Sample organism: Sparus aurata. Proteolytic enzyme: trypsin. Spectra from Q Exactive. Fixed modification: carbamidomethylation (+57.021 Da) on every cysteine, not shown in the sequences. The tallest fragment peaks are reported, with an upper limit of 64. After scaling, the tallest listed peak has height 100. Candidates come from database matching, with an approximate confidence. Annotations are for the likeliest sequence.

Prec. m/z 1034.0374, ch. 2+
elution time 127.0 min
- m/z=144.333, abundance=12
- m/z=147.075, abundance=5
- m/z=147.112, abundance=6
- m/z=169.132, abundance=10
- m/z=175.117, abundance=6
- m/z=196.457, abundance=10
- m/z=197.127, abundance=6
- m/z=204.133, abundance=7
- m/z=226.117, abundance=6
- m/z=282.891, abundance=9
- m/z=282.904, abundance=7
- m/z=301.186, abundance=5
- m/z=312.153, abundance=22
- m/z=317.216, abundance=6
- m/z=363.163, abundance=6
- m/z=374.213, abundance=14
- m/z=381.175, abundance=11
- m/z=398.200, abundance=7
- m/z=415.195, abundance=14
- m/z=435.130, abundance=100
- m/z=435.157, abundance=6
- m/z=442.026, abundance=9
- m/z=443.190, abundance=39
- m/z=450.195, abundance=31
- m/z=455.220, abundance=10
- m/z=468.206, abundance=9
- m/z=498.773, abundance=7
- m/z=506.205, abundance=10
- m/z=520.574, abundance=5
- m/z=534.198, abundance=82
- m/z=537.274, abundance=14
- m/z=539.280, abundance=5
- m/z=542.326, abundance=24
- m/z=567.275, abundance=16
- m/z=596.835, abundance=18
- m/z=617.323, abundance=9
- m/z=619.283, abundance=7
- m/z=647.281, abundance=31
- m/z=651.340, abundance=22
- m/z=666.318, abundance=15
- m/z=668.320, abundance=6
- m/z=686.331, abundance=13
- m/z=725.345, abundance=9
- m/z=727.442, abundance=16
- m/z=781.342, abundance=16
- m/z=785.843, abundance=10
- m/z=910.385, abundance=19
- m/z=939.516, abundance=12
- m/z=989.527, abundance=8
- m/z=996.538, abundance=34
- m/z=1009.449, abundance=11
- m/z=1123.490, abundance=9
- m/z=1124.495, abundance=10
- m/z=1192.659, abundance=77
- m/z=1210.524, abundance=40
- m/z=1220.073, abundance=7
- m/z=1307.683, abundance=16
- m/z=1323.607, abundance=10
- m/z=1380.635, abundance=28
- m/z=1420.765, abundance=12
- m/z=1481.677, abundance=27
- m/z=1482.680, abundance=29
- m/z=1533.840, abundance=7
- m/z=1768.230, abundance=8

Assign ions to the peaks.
{"147.112": "y1", "204.133": "y2", "317.216": "y3", "542.326": "y5", "727.442": "y7", "939.516": "y9", "996.538": "y10", "498.773": "y10++", "1192.659": "y12", "596.835": "y12++", "1307.683": "y13", "1420.765": "y14", "1533.840": "y15", "435.130": "b3", "534.198": "b4", "647.281": "b5", "506.205": "a4", "619.283": "a5", "169.132": "internal-PV-CO", "197.127": "internal-PV", "226.117": "internal-PQ", "312.153": "internal-DPV", "398.200": "internal-PDGK"}

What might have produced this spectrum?
[-17.0265]-QYCVILDPVGPDGKPQLGK
Conf.: firm, 99%
Runners-up: none close

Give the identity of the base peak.
You are looking at b3 at m/z 435.130, which corresponds to the first 3 residues (QYC), charge 1+.

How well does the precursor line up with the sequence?
That is an error of +4.6 ppm, since the calculated m/z is 1034.0326.